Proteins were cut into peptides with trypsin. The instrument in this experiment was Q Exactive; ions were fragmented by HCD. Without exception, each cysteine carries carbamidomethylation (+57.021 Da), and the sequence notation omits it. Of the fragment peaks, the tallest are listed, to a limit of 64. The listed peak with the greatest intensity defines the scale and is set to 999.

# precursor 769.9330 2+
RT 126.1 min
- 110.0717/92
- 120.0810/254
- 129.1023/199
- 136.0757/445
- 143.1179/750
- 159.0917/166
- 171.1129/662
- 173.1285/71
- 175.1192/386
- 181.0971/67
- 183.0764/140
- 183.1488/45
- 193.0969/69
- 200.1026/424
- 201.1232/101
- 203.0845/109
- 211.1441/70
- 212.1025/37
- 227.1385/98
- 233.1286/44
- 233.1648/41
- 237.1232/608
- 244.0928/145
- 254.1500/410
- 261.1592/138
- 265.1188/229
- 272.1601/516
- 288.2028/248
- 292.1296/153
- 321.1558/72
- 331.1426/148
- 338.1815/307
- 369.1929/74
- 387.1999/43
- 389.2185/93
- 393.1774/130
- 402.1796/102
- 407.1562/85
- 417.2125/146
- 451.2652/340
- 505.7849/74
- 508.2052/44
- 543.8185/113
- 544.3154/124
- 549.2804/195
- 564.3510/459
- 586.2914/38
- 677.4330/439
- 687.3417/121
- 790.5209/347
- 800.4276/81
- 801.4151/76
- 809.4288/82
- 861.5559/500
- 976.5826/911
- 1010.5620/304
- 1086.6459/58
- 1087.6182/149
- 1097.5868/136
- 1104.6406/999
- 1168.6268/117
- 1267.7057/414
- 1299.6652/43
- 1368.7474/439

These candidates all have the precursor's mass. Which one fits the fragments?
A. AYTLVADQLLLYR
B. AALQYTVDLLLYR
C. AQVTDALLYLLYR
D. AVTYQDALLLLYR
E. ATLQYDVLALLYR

D fits best. Series b and y, matched ions: 5 for A, 5 for B, 6 for C, 13 for D and 4 for E.

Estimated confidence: 99%
Peak assignments: 136.0757 is immonium Y; 143.1179 is a2; 171.1129 is b2; 173.1285 is VT-CO internal; 175.1192 is y1; 201.1232 is VT internal; 237.1232 is TY-CO internal; 244.0928 is QD internal; 254.1500 is b3-H2O; 265.1188 is TY internal; 272.1601 is b3; 292.1296 is YQ internal; 321.1558 is y2-NH3; 338.1815 is y2; 393.1774 is TYQ internal; 407.1562 is YQD internal; 417.2125 is b4-H2O; 451.2652 is y3; 508.2052 is TYQD internal; 543.8185 is y9-H2O(2+); 544.3154 is y9-NH3(2+); 564.3510 is y4; 677.4330 is y5; 790.5209 is y6; 861.5559 is y7; 976.5826 is y8; 1087.6182 is y9-NH3; 1104.6406 is y9; 1267.7057 is y10; 1368.7474 is y11